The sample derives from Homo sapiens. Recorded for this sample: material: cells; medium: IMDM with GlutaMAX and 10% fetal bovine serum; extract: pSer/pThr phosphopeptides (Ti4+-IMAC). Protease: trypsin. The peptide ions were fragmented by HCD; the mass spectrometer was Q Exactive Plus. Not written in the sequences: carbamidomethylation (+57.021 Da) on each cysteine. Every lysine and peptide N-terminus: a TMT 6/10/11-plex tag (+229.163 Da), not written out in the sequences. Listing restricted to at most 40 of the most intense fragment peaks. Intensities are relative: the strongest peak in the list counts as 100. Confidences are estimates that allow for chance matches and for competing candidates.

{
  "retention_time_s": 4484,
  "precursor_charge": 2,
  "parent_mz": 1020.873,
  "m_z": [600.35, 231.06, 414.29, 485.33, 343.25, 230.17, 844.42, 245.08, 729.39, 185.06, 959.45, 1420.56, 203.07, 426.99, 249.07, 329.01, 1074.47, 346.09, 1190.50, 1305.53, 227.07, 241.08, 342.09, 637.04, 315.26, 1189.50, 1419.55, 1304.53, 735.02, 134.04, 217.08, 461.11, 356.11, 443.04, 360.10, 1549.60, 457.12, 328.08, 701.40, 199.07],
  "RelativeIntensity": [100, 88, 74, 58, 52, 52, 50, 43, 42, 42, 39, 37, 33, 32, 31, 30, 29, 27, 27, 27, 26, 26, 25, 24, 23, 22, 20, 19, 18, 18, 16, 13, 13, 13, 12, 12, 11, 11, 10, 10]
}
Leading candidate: LAADEDDDDDDEEDDD - almost certain, 99%
Mods: only the fixed ones; Chemical formula: C75[13C]4H114N17[15N]O45; Calculated monoisotopic mass: 2039.7290 Da; Matched intensity: 75%; Taxon: Homo sapiens; Cleavage: one end was not made by the enzyme; Stretches of unproven order: E12-D14
Peak assignments: 134.04 -> y1; 249.07 -> y2; 343.25 -> b1; 414.29 -> b2; 485.33 -> b3; 600.35 -> b4; 729.39 -> b5; 844.42 -> b6; 959.45 -> b7; 1074.47 -> b8; 1189.50 -> b9; 1304.53 -> b10; 1419.55 -> b11; 231.06 -> y2-H2O; 346.09 -> y3-H2O; 315.26 -> a1; 701.40 -> a5; 217.08 -> int. DE-CO; 227.07 -> int. DE-H2O; 245.08 -> int. DE; 342.09 -> int. DED-H2O; 360.10 -> int. DED; 461.11 -> int. DDDD; 230.17 -> whole tag; 1190.50 -> b9 iso1; 1305.53 -> b10 iso1